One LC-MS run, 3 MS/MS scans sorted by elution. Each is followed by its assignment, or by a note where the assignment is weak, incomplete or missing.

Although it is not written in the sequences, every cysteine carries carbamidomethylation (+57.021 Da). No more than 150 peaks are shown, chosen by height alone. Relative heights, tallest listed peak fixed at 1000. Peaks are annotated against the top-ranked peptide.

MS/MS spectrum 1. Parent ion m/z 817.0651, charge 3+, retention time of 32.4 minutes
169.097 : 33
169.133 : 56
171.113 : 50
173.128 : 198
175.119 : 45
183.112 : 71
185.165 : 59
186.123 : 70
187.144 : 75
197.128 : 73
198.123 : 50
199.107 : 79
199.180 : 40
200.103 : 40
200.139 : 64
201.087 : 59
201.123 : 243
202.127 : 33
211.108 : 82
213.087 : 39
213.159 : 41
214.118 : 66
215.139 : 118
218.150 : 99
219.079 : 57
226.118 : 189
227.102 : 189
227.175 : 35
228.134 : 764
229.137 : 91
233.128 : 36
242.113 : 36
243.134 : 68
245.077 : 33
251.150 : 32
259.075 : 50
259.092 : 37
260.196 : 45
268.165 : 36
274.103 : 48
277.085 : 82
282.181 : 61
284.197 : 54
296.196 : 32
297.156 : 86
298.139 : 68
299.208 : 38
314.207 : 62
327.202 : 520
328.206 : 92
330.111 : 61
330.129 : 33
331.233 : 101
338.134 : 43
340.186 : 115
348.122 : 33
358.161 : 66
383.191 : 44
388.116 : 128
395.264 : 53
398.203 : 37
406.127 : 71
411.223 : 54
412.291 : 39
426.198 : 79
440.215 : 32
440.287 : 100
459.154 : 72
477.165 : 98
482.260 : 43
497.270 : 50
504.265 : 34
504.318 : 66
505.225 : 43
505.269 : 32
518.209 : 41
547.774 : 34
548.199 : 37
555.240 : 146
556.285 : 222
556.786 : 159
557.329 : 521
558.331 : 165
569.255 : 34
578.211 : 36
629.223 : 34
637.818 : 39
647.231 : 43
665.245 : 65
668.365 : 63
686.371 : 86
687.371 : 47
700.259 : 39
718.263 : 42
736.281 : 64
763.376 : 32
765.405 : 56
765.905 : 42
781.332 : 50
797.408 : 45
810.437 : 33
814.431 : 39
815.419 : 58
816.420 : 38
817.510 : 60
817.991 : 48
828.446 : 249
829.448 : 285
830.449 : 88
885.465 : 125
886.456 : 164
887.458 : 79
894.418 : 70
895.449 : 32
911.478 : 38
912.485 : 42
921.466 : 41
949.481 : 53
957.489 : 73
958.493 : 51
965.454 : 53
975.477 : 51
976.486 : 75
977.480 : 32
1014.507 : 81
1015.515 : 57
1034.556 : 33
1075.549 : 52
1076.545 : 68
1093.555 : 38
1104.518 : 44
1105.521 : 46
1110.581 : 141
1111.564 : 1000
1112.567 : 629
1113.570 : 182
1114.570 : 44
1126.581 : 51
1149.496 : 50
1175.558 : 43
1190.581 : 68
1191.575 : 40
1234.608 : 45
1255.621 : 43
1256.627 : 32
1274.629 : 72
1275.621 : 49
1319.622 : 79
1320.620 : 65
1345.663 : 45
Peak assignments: [(185.165, "VI-CO internal"), (186.123, "NV-CO internal"), (199.107, "PQ(deam)-CO internal"), (200.103, "AQ internal"), (200.139, "a2"), (201.087, "AE internal"), (201.123, "y2-NH3"), (202.127, "y2-NH3 M+1"), (211.108, "b2-NH3"), (213.159, "VI internal"), (214.118, "NV internal"), (215.139, "EL-CO internal"), (218.150, "y2"), (219.079, "M(ox)A internal"), (227.102, "PQ(deam) internal"), (228.134, "b2"), (229.137, "b2 M+1"), (243.134, "EL internal"), (259.075, "EM(ox)-H2O internal"), (259.092, "EE internal"), (277.085, "EM(ox) internal"), (298.139, "PQ(deam)A internal"), (299.208, "a3"), (314.207, "y3-NH3"), (327.202, "b3"), (328.206, "b3 M+1"), (330.111, "EM(ox)A-H2O internal"), (330.129, "AEE internal"), (331.233, "y3"), (340.186, "PEL internal"), (348.122, "EM(ox)A internal"), (388.116, "EEM(ox)-H2O internal"), (406.127, "EEM(ox) internal"), (411.223, "PELA internal"), (412.291, "a4"), (426.198, "PQ(deam)AQ internal"), (440.287, "b4"), (477.165, "AEEM(ox) internal"), (547.774, "y10-NH3^2+"), (555.240, "PQ(deam)AQE internal"), (556.285, "y10^2+"), (556.786, "y10^2+ M+1"), (557.329, "y5"), (558.331, "y5 M+1"), (637.818, "y11^2+"), (668.365, "y6-H2O"), (686.371, "y6"), (687.371, "y6 M+1"), (797.408, "y7-NH3"), (810.437, "b8-H2O"), (814.431, "y7"), (828.446, "b8"), (885.465, "y8"), (957.489, "b9"), (958.493, "b9 M+1"), (1014.507, "y9"), (1015.515, "y9 M+1"), (1093.555, "y10-H2O"), (1104.518, "b10"), (1105.521, "b10 M+1"), (1111.564, "y10"), (1112.567, "y10 M+1"), (1113.570, "y10 M+2"), (1114.570, "y10 M+3"), (1175.558, "b11"), (1274.629, "y11"), (1275.621, "y11 M+1"), (1345.663, "y12")]
Assignment: INVISTAEEM(ox)AYPQ(deam)AQEPELAK
Probability: 55%
Runners-up: INVISTAEEM(ox)AYPQAQ(deam)EPELAK, probability 40%
From protein: 2,4-diaminopentanoate:NAD(P)+ oxidoreductase (SAMN05660923_00499, A0A1H2SQ70) | Protein positions: 100-121 | Precursor neutral mass: 2448.173 Da

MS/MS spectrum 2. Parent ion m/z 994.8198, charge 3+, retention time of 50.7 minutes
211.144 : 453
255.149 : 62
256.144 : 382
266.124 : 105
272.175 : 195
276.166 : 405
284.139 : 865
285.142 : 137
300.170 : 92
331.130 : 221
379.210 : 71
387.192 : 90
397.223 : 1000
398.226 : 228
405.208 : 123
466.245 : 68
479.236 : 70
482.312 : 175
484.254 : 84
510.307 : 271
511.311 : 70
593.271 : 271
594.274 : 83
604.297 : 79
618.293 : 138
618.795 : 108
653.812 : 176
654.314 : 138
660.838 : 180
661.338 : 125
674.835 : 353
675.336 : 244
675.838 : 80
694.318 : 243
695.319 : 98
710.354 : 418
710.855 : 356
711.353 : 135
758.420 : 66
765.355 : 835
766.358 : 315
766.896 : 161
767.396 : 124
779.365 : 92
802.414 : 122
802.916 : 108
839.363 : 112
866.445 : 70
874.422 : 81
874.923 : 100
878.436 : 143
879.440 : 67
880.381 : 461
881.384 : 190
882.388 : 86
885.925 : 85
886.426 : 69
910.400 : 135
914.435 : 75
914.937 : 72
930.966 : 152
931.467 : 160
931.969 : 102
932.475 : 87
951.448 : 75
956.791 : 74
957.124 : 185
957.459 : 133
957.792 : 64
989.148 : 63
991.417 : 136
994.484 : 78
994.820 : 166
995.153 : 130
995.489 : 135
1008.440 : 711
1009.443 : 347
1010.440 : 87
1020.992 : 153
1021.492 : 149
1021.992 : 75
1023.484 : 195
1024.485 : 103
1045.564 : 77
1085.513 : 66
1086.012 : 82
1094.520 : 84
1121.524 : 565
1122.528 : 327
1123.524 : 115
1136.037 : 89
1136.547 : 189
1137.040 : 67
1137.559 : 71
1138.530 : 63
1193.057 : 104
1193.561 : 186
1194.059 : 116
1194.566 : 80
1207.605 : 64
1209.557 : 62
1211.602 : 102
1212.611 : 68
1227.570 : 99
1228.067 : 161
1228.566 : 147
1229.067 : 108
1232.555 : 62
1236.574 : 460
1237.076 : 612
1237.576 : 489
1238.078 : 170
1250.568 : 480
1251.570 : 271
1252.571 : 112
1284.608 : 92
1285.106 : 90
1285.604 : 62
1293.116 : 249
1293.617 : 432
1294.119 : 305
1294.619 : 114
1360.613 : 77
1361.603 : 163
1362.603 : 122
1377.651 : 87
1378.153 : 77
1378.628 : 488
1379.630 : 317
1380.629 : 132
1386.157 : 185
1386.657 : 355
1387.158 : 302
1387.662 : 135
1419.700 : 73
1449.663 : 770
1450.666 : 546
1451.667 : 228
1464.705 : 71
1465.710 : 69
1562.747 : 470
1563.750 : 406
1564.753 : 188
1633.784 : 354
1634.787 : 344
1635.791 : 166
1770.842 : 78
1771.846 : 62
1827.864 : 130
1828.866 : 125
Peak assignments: [(211.144, "b2"), (256.144, "PW-CO internal"), (266.124, "GHA internal"), (272.175, "WL-CO internal"), (276.166, "y2"), (284.139, "PW internal"), (285.142, "PW internal M+1"), (300.170, "WL internal"), (379.210, "b3-H2O"), (397.223, "b3"), (398.226, "b3 M+1"), (405.208, "y3"), (482.312, "a4"), (484.254, "PWLS internal"), (510.307, "b4"), (511.311, "b4 M+1"), (593.271, "y5"), (594.274, "y5 M+1"), (674.835, "b13^2+"), (675.336, "b13^2+ M+1"), (675.838, "b13^2+ M+2"), (694.318, "y6"), (695.319, "y6 M+1"), (710.354, "b14^2+"), (710.855, "b14^2+ M+1"), (711.353, "b14^2+ M+2"), (765.355, "y7"), (766.358, "y7 M+1"), (766.896, "b15^2+"), (767.396, "b15^2+ M+1"), (802.414, "b16^2+"), (802.916, "b16^2+ M+1"), (866.445, "b17^2+"), (880.381, "y8"), (881.384, "y8 M+1"), (882.388, "y8 M+2"), (885.925, "y16^2+"), (886.426, "y16^2+ M+1"), (914.435, "y17^2+"), (914.937, "y17^2+ M+1"), (930.966, "b18^2+"), (931.467, "b18^2+ M+1"), (931.969, "b18^2+ M+2"), (932.475, "b18^2+ M+3"), (956.791, "y27^3+"), (957.124, "y27^3+ M+1"), (957.459, "y27^3+ M+2"), (957.792, "y27^3+ M+3"), (991.417, "y9-NH3"), (994.484, "precursor^3+"), (994.820, "precursor^3+ M+1"), (995.153, "precursor^3+ M+2"), (995.489, "precursor^3+ M+3"), (1008.440, "y9"), (1009.443, "y9 M+1"), (1010.440, "y9 M+2"), (1020.992, "y20^2+"), (1021.492, "y20^2+ M+1"), (1021.992, "y20^2+ M+2"), (1085.513, "y21^2+"), (1086.012, "y21^2+ M+1"), (1121.524, "y10"), (1122.528, "y10 M+1"), (1123.524, "y10 M+2"), (1136.037, "y22^2+"), (1136.547, "y22^2+ M+1"), (1137.040, "y22^2+ M+2"), (1193.057, "y23^2+"), (1193.561, "y23^2+ M+1"), (1194.059, "y23^2+ M+2"), (1194.566, "y23^2+ M+3"), (1211.602, "b12"), (1212.611, "b12 M+1"), (1227.570, "y24-H2O^2+"), (1228.067, "y24-NH3^2+"), (1228.566, "y24-NH3^2+ M+1"), (1229.067, "y24-NH3^2+ M+2"), (1232.555, "y11-H2O"), (1236.574, "y24^2+"), (1237.076, "y24^2+ M+1"), (1237.576, "y24^2+ M+2"), (1238.078, "y24^2+ M+3"), (1250.568, "y11"), (1251.570, "y11 M+1"), (1252.571, "y11 M+2"), (1284.608, "y25-NH3^2+"), (1285.106, "y25-NH3^2+ M+1"), (1285.604, "y25-NH3^2+ M+2"), (1293.116, "y25^2+"), (1293.617, "y25^2+ M+1"), (1294.119, "y25^2+ M+2"), (1294.619, "y25^2+ M+3"), (1360.613, "y12-H2O"), (1361.603, "y12-NH3"), (1362.603, "y12-NH3 M+1"), (1377.651, "y26-NH3^2+"), (1378.153, "y26-NH3^2+ M+1"), (1378.628, "y12"), (1379.630, "y12 M+1"), (1380.629, "y12 M+2"), (1386.157, "y26^2+"), (1386.657, "y26^2+ M+1"), (1387.158, "y26^2+ M+2"), (1387.662, "y26^2+ M+3"), (1419.700, "b14"), (1449.663, "y13"), (1450.666, "y13 M+1"), (1451.667, "y13 M+2"), (1562.747, "y14"), (1563.750, "y14 M+1"), (1564.753, "y14 M+2"), (1633.784, "y15"), (1634.787, "y15 M+1"), (1635.791, "y15 M+2"), (1770.842, "y16"), (1771.846, "y16 M+1"), (1827.864, "y17"), (1828.866, "y17 M+1")]
Assignment: LPWLSNTEGGVGHALAQEIQDATGMETR via the M+1 peak
Probability: 99%
From protein: 6-phosphofructokinase (COPRO5265_0668, B5Y8B9) | Protein positions: 224-251 | Precursor neutral mass: 2981.438 Da (M+1 peak)

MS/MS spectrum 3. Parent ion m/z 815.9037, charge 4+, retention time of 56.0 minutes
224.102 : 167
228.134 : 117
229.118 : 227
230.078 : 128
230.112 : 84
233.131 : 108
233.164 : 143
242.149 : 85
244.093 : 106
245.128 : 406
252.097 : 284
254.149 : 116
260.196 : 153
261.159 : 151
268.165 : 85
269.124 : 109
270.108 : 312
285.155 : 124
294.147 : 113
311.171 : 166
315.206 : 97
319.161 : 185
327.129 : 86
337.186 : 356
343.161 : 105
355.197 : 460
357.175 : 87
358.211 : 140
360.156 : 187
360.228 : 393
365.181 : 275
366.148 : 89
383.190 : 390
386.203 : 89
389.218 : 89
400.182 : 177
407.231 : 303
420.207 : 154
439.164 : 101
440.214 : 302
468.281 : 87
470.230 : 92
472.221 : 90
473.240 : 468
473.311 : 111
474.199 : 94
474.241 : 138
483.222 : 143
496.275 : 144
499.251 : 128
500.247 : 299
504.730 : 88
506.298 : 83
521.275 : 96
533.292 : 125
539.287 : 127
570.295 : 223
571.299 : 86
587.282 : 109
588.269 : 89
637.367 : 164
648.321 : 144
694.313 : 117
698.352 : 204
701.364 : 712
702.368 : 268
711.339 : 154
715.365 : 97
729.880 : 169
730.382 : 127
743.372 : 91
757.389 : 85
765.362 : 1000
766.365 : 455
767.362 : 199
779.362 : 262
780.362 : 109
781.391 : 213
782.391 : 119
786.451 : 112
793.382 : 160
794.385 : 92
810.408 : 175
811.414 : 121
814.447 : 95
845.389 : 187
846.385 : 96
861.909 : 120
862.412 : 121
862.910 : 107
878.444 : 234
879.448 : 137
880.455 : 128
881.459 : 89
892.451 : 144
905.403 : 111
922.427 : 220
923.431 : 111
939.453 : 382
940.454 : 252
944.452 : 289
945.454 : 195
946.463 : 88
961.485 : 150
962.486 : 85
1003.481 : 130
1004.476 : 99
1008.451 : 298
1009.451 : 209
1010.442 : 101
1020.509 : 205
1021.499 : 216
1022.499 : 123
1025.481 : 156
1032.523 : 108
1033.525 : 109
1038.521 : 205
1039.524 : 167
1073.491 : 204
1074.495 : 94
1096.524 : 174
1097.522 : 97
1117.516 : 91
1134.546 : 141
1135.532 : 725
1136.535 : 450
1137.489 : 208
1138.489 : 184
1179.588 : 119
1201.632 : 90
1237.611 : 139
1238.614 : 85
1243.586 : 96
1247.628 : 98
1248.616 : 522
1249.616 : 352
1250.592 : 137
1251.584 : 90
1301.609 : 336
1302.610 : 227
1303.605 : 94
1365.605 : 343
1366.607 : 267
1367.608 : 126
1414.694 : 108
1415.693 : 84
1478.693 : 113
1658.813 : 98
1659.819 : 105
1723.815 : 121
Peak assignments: nothing assigned
Assignment: no confident match
Precursor neutral mass: 3259.586 Da

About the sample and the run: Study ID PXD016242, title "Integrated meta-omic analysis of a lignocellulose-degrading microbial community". The sample: organism: SEM1b microbial consortium (Ruminiclostridium thermocellum, Coprothermobacter proteolyticus, Methanothermobacter thermautotrophicus and others); material: cells from culture; medium: spruce cellulose medium; time: 13 h. Peptides were produced with trypsin as the protease. Instrument and fragmentation method: Q Exactive, HCD.